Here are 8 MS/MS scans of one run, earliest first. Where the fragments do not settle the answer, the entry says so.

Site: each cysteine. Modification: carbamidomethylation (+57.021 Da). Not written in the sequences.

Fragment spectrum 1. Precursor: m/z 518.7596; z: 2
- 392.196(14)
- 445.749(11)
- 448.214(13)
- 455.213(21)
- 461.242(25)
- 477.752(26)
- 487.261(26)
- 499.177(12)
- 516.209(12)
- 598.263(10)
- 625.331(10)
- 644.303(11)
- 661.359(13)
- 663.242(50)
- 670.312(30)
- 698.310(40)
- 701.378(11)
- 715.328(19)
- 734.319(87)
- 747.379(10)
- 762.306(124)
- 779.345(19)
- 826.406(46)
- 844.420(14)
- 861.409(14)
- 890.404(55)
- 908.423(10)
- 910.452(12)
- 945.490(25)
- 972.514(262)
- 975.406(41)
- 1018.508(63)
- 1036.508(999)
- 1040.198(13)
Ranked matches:
#1 DRDEM(+15.99)VKK	0.90
Peak assignments:
- 392.196(14) <n/a>
- 445.749(11) <n/a>
- 448.214(13) <n/a>
- 455.213(21) <n/a>
- 461.242(25) <y7 2+>
- 477.752(26) <n/a>
- 487.261(26) <n/a>
- 499.177(12) <b4-NH3>
- 516.209(12) <b4>
- 598.263(10) <n/a>
- 625.331(10) <n/a>
- 644.303(11) <n/a>
- 661.359(13) <n/a>
- 663.242(50) <b5>
- 670.312(30) <n/a>
- 698.310(40) <b6-CH4SO>
- 701.378(11) <y6-CH4SO>
- 715.328(19) <n/a>
- 734.319(87) <a6>
- 747.379(10) <y6-H2O>
- 762.306(124) <b6>
- 779.345(19) <n/a>
- 826.406(46) <b7-CH4SO>
- 844.420(14) <n/a>
- 861.409(14) <n/a>
- 890.404(55) <b7>
- 908.423(10) <n/a>
- 910.452(12) <n/a>
- 945.490(25) <n/a>
- 972.514(262) <n/a>
- 975.406(41) <n/a>
- 1018.508(63) <n/a>
- 1036.508(999) <precursor>
- 1040.198(13) <n/a>

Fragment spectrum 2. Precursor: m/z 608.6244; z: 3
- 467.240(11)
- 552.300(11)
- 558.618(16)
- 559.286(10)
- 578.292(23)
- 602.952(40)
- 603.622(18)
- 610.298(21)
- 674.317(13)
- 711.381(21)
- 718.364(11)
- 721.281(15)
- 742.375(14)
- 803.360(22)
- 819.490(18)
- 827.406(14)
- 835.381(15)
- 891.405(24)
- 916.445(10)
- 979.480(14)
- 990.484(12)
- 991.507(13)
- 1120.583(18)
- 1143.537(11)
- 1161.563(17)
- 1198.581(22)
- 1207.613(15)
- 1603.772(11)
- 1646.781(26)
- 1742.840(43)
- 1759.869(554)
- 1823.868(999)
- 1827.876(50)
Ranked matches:
#1 RM(+15.99)EGSGSLGLEESGSRR	0.60
Peak assignments:
- 467.240(11) <y8 2+>
- 552.300(11) <y10 2+>
- 558.618(16) <n/a>
- 559.286(10) <n/a>
- 578.292(23) <n/a>
- 602.952(40) <precursor-NH3 3+>
- 603.622(18) <n/a>
- 610.298(21) <n/a>
- 674.317(13) <y6-NH3>
- 711.381(21) <n/a>
- 718.364(11) <n/a>
- 721.281(15) <b7>
- 742.375(14) <n/a>
- 803.360(22) <y7-NH3>
- 819.490(18) <n/a>
- 827.406(14) <n/a>
- 835.381(15) <n/a>
- 891.405(24) <b9>
- 916.445(10) <y8-NH3>
- 979.480(14) <n/a>
- 990.484(12) <y9>
- 991.507(13) <n/a>
- 1120.583(18) <n/a>
- 1143.537(11) <n/a>
- 1161.563(17) <n/a>
- 1198.581(22) <n/a>
- 1207.613(15) <n/a>
- 1603.772(11) <y16-CH4SO>
- 1646.781(26) <n/a>
- 1742.840(43) <n/a>
- 1759.869(554) <n/a>
- 1823.868(999) <precursor>
- 1827.876(50) <n/a>

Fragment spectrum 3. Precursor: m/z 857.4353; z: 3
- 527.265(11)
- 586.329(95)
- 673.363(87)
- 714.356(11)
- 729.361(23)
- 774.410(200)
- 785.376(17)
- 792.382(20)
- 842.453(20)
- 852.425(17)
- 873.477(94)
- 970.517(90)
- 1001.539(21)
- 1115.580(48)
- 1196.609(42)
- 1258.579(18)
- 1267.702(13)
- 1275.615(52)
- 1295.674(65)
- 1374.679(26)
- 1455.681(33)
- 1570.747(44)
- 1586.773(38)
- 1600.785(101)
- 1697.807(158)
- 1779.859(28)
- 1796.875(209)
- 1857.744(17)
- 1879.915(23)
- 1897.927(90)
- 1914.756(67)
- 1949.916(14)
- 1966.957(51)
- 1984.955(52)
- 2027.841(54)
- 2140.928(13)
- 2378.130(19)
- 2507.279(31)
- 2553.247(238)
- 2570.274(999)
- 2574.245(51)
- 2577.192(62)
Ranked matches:
#1 LSRPGM(+15.99)ALGAPEVCNQVTSPQSVR	0.90
Peak assignments:
- 527.265(11) <n/a>
- 586.329(95) <y5>
- 673.363(87) <y6>
- 714.356(11) <n/a>
- 729.361(23) <n/a>
- 774.410(200) <y7>
- 785.376(17) <b15 2+>
- 792.382(20) <y14-NH3 2+>
- 842.453(20) <b8>
- 852.425(17) <n/a>
- 873.477(94) <y8>
- 970.517(90) <b10>
- 1001.539(21) <y9>
- 1115.580(48) <y10>
- 1196.609(42) <b12>
- 1258.579(18) <y11-NH3>
- 1267.702(13) <n/a>
- 1275.615(52) <y11>
- 1295.674(65) <b13>
- 1374.679(26) <y12>
- 1455.681(33) <n/a>
- 1570.747(44) <n/a>
- 1586.773(38) <n/a>
- 1600.785(101) <y14>
- 1697.807(158) <b16>
- 1779.859(28) <b17-NH3>
- 1796.875(209) <b17>
- 1857.744(17) <n/a>
- 1879.915(23) <b18-H2O>
- 1897.927(90) <b18>
- 1914.756(67) <n/a>
- 1949.916(14) <n/a>
- 1966.957(51) <b19-H2O>
- 1984.955(52) <b19>
- 2027.841(54) <n/a>
- 2140.928(13) <n/a>
- 2378.130(19) <n/a>
- 2507.279(31) <n/a>
- 2553.247(238) <n/a>
- 2570.274(999) <precursor>
- 2574.245(51) <n/a>
- 2577.192(62) <n/a>

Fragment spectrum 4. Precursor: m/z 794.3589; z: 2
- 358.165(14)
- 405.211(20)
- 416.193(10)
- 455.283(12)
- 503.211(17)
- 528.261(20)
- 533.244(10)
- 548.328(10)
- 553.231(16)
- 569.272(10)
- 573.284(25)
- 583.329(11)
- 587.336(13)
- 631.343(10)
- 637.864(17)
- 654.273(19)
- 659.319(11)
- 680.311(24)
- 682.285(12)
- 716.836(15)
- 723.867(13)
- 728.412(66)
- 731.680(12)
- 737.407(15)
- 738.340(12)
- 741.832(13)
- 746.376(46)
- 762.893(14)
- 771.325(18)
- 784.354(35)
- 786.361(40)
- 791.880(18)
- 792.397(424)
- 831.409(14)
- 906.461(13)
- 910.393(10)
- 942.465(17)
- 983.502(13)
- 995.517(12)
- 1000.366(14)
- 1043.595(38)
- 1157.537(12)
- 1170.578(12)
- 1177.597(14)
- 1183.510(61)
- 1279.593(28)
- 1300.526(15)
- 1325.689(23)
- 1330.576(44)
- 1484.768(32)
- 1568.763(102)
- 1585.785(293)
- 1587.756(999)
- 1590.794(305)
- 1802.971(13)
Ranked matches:
#1 EKFPQDYFPECK	0.90
Peak assignments:
- 358.165(14) <n/a>
- 405.211(20) <b3>
- 416.193(10) <n/a>
- 455.283(12) <n/a>
- 503.211(17) <n/a>
- 528.261(20) <n/a>
- 533.244(10) <y4>
- 548.328(10) <n/a>
- 553.231(16) <n/a>
- 569.272(10) <n/a>
- 573.284(25) <n/a>
- 583.329(11) <n/a>
- 587.336(13) <n/a>
- 631.343(10) <n/a>
- 637.864(17) <n/a>
- 654.273(19) <n/a>
- 659.319(11) <n/a>
- 680.311(24) <y5>
- 682.285(12) <n/a>
- 716.836(15) <n/a>
- 723.867(13) <n/a>
- 728.412(66) <n/a>
- 731.680(12) <n/a>
- 737.407(15) <n/a>
- 738.340(12) <n/a>
- 741.832(13) <n/a>
- 746.376(46) <n/a>
- 762.893(14) <n/a>
- 771.325(18) <n/a>
- 784.354(35) <n/a>
- 786.361(40) <n/a>
- 791.880(18) <n/a>
- 792.397(424) <n/a>
- 831.409(14) <n/a>
- 906.461(13) <n/a>
- 910.393(10) <n/a>
- 942.465(17) <n/a>
- 983.502(13) <n/a>
- 995.517(12) <n/a>
- 1000.366(14) <n/a>
- 1043.595(38) <n/a>
- 1157.537(12) <n/a>
- 1170.578(12) <n/a>
- 1177.597(14) <n/a>
- 1183.510(61) <y9>
- 1279.593(28) <n/a>
- 1300.526(15) <n/a>
- 1325.689(23) <n/a>
- 1330.576(44) <y10>
- 1484.768(32) <n/a>
- 1568.763(102) <n/a>
- 1585.785(293) <n/a>
- 1587.756(999) <n/a>
- 1590.794(305) <n/a>
- 1802.971(13) <n/a>

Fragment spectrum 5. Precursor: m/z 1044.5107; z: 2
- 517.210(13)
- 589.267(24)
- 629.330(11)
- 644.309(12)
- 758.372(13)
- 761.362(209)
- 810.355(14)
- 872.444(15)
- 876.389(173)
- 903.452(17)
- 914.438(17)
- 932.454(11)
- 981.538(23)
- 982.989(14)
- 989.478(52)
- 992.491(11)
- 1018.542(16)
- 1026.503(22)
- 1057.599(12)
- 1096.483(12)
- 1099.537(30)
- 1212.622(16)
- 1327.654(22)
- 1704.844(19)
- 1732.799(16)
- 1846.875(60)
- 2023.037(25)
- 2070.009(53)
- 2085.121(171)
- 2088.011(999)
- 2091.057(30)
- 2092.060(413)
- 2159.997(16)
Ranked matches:
#1 IELLCQDQVLDPNM(+15.99)DLR	0.90
Peak assignments:
- 517.210(13) <internal LCQD>
- 589.267(24) <n/a>
- 629.330(11) <b5>
- 644.309(12) <n/a>
- 758.372(13) <n/a>
- 761.362(209) <y6>
- 810.355(14) <y13 2+>
- 872.444(15) <n/a>
- 876.389(173) <y7>
- 903.452(17) <n/a>
- 914.438(17) <y15-H2O 2+>
- 932.454(11) <n/a>
- 981.538(23) <n/a>
- 982.989(14) <n/a>
- 989.478(52) <y8>
- 992.491(11) <n/a>
- 1018.542(16) <n/a>
- 1026.503(22) <n/a>
- 1057.599(12) <n/a>
- 1096.483(12) <n/a>
- 1099.537(30) <b9>
- 1212.622(16) <b10>
- 1327.654(22) <b11>
- 1704.844(19) <n/a>
- 1732.799(16) <y14>
- 1846.875(60) <n/a>
- 2023.037(25) <n/a>
- 2070.009(53) <n/a>
- 2085.121(171) <n/a>
- 2088.011(999) <precursor>
- 2091.057(30) <n/a>
- 2092.060(413) <n/a>
- 2159.997(16) <n/a>

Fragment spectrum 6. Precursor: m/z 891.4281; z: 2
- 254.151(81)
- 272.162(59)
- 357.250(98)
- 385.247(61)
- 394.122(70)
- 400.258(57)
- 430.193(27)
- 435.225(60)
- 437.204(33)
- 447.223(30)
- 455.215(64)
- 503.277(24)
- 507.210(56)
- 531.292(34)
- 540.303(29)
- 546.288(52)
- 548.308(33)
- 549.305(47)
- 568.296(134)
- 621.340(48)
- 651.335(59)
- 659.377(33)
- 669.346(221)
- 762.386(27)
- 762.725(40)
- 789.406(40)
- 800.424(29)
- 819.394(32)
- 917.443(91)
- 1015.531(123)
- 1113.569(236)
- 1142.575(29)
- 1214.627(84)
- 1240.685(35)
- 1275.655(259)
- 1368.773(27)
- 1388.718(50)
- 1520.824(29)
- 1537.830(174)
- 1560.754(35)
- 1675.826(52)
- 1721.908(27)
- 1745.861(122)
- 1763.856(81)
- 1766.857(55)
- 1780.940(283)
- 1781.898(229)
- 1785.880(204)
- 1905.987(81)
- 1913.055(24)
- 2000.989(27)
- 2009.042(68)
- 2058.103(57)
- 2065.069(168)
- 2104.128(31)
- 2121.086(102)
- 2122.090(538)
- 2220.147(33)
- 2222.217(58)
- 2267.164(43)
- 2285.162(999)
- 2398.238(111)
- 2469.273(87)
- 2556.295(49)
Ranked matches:
#1 DDYIPYPSIDEVVEK	0.60
Peak assignments:
- 254.151(81) <n/a>
- 272.162(59) <n/a>
- 357.250(98) <n/a>
- 385.247(61) <n/a>
- 394.122(70) <b3>
- 400.258(57) <n/a>
- 430.193(27) <n/a>
- 435.225(60) <n/a>
- 437.204(33) <n/a>
- 447.223(30) <n/a>
- 455.215(64) <n/a>
- 503.277(24) <n/a>
- 507.210(56) <b4>
- 531.292(34) <n/a>
- 540.303(29) <n/a>
- 546.288(52) <n/a>
- 548.308(33) <n/a>
- 549.305(47) <n/a>
- 568.296(134) <n/a>
- 621.340(48) <n/a>
- 651.335(59) <n/a>
- 659.377(33) <n/a>
- 669.346(221) <n/a>
- 762.386(27) <n/a>
- 762.725(40) <n/a>
- 789.406(40) <n/a>
- 800.424(29) <n/a>
- 819.394(32) <n/a>
- 917.443(91) <n/a>
- 1015.531(123) <y9>
- 1113.569(236) <n/a>
- 1142.575(29) <n/a>
- 1214.627(84) <n/a>
- 1240.685(35) <n/a>
- 1275.655(259) <y11>
- 1368.773(27) <n/a>
- 1388.718(50) <y12>
- 1520.824(29) <n/a>
- 1537.830(174) <n/a>
- 1560.754(35) <n/a>
- 1675.826(52) <n/a>
- 1721.908(27) <n/a>
- 1745.861(122) <n/a>
- 1763.856(81) <n/a>
- 1766.857(55) <n/a>
- 1780.940(283) <n/a>
- 1781.898(229) <n/a>
- 1785.880(204) <n/a>
- 1905.987(81) <n/a>
- 1913.055(24) <n/a>
- 2000.989(27) <n/a>
- 2009.042(68) <n/a>
- 2058.103(57) <n/a>
- 2065.069(168) <n/a>
- 2104.128(31) <n/a>
- 2121.086(102) <n/a>
- 2122.090(538) <n/a>
- 2220.147(33) <n/a>
- 2222.217(58) <n/a>
- 2267.164(43) <n/a>
- 2285.162(999) <n/a>
- 2398.238(111) <n/a>
- 2469.273(87) <n/a>
- 2556.295(49) <n/a>
Probable second peptide in the scan: EDPLLTPVPASENPFR, 2+, precursor 891.46. Ions: b4 455.215, b5 568.296, b6 669.346, y8 917.443, y10 1113.569, y14 1537.830

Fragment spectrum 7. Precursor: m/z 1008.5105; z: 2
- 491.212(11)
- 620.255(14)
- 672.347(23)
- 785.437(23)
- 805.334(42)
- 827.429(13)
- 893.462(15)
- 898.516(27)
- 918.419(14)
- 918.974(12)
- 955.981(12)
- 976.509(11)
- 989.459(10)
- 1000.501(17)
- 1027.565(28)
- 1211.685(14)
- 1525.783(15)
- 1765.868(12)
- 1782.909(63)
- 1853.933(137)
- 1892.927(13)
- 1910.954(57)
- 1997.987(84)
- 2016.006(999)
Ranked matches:
#1 RTPM(+15.99)GLLLEALGQEQEAGS	0.99
Peak assignments:
- 491.212(11) <y5>
- 620.255(14) <y6>
- 672.347(23) <b6>
- 785.437(23) <b7>
- 805.334(42) <y8>
- 827.429(13) <b15 2+>
- 893.462(15) <n/a>
- 898.516(27) <b8>
- 918.419(14) <y9>
- 918.974(12) <b17-NH3 2+>
- 955.981(12) <b18 2+>
- 976.509(11) <precursor-CH4SO 2+>
- 989.459(10) <y10>
- 1000.501(17) <n/a>
- 1027.565(28) <b9>
- 1211.685(14) <b11>
- 1525.783(15) <b14>
- 1765.868(12) <b16-NH3>
- 1782.909(63) <b16>
- 1853.933(137) <b17>
- 1892.927(13) <b18-H2O>
- 1910.954(57) <b18>
- 1997.987(84) <n/a>
- 2016.006(999) <precursor>

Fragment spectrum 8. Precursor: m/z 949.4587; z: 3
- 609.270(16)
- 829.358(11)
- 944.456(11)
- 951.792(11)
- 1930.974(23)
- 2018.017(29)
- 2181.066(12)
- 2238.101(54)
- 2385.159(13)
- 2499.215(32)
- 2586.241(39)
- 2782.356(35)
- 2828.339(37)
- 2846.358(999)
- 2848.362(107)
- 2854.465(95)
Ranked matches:
#1 M(+15.99)LSGGFGYSPFLSITDGNMPATRPASR	0.90
Peak assignments:
- 609.270(16) <b6>
- 829.358(11) <b8>
- 944.456(11) <n/a>
- 951.792(11) <n/a>
- 1930.974(23) <y18>
- 2018.017(29) <y19>
- 2181.066(12) <y20>
- 2238.101(54) <y21>
- 2385.159(13) <y22>
- 2499.215(32) <y24>
- 2586.241(39) <y25>
- 2782.356(35) <n/a>
- 2828.339(37) <n/a>
- 2846.358(999) <precursor>
- 2848.362(107) <n/a>
- 2854.465(95) <n/a>

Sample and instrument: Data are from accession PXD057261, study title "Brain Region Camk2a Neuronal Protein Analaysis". The biological material was derived from Mus musculus. Brain tissue sonicated in urea/SDS lysis buffer, lipid and nucleic acid removal, pre-clearing, enrichment of azide-labelled proteins on DBCO agarose beads, digestion, desalting; nanoElute C18 25 cm, 32 min gradient, timsTOF Pro DDA-PASEF. Conditions of this sample: extract: BONCAT-labelled protein enrichment (DBCO beads). Cleavage enzyme: trypsin. The data come from timsTOF Pro.